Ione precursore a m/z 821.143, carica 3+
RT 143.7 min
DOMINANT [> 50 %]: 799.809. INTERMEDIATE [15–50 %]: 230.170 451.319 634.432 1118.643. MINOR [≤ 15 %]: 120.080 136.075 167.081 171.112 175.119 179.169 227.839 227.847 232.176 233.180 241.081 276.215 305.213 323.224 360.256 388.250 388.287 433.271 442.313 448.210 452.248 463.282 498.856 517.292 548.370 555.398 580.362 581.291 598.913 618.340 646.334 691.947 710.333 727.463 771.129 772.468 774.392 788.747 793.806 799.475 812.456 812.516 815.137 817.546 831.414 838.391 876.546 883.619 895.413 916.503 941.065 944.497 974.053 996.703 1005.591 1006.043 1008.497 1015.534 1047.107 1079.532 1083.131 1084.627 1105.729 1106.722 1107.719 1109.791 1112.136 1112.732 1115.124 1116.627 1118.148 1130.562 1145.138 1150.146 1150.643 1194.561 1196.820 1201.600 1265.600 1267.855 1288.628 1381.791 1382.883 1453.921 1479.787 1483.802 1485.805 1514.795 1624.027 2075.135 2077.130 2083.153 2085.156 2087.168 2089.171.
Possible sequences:
1) [TMTpro]-M[Oxidation]EEQGLADASLLK[TMTpro]K[TMTpro] (prob. 99%)
Modifications: a TMTpro tag on the N-terminus, oxidation on M1, a TMTpro tag on K13 and a TMTpro tag on K14; Monoisotopic mass: 2460.4079 Da; Matched intensity: 59%; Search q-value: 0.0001; Protein: Ataxin-10 (ATXN10, Q9UBB4); Taxon: Homo sapiens; Order not shown by the fragments: none
Peak labels:
y1: 451.319
y2: 883.619
y2++: 442.313
y3: 996.703
y3++: 498.856
y4: 1109.791
y4++: 555.398
y5: 1196.820
y5++: 598.913
y6: 1267.855
y6++: 634.432
y7: 1382.883
y7++: 691.947
y8: 1453.921
y8++: 727.463
y10: 1624.027
y10++: 812.516
y11++: 876.546
y12++: 941.065
y13++: 1005.591
b1: 452.248
b2: 581.291
b3: 710.333
b4: 838.391
b5: 895.413
b6: 1008.497
b7: 1079.532
b8: 1194.561
b9: 1265.600
b2-CH4SO: 517.292
b3-CH4SO: 646.334
b4-CH4SO: 774.392
b5-CH4SO: 831.414
b6-CH4SO: 944.497
b7-CH4SO: 1015.534
b8-CH4SO: 1130.562
b9-CH4SO: 1201.600
b10-CH4SO: 1288.628
b12-CH4SO: 1514.795
precursor-CH4SO+++: 799.809
precursor-H2O+++: 815.137
intact tag: 305.213

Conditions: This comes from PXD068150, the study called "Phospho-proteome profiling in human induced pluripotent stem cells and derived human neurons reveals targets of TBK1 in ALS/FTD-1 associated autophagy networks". Species sampled: Homo sapiens. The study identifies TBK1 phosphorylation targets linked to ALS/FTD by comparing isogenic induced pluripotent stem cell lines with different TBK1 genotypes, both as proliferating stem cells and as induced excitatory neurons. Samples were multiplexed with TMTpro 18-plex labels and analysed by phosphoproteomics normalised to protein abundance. Experimental condition: method: TMTpro 18-plex, Orbitrap HCD MS2. Digestion enzyme: trypsin. MS2 fragmentation method: HCD.